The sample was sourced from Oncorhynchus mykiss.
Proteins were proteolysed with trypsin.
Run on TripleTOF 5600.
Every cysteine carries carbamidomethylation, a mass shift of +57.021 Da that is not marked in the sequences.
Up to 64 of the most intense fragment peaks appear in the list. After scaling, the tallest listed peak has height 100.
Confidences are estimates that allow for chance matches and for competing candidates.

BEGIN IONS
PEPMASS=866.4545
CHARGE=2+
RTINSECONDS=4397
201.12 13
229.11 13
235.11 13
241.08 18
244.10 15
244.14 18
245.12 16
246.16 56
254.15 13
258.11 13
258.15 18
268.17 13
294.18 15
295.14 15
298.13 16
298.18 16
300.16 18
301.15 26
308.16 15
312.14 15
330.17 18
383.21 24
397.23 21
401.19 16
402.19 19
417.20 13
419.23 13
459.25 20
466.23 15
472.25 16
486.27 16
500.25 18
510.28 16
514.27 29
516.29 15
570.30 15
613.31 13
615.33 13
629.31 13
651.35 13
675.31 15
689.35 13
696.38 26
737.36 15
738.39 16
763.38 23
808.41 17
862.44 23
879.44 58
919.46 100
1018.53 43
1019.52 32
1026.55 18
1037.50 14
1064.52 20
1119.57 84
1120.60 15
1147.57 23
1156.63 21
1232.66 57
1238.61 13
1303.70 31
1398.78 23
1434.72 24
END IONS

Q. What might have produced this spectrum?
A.
* VPTMALTVGVATVMDAR (prob. 0.99)

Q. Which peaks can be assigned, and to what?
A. 246.16 (y2 +AR); 763.38 (y7); 862.44 (y8 +V); 919.46 (y9 +G); 1018.53 (y10 +V); 1119.57 (y11 +T); 1232.66 (y12 +L); 1303.70 (y13 +A); 1434.72 (y14 +M); 298.18 (b3 +VPT); 500.25 (b5 +MA); 675.31 (y6-NH3); 808.41 (y16-NH3++); 696.38 (b7-H2O); 472.25 (a5); 401.19 (int(PTMA)); 514.27 (int(PTMAL))

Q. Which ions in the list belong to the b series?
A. b3 and b5.

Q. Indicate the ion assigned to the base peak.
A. The identity of the m/z 919.46 peak is y9: the last 9 residues (GVATVMDAR), charge 1+.

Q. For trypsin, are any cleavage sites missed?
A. No missed sites.

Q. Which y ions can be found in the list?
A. y2, y7, y8, y9, y10, y11, y12, y13 and y14.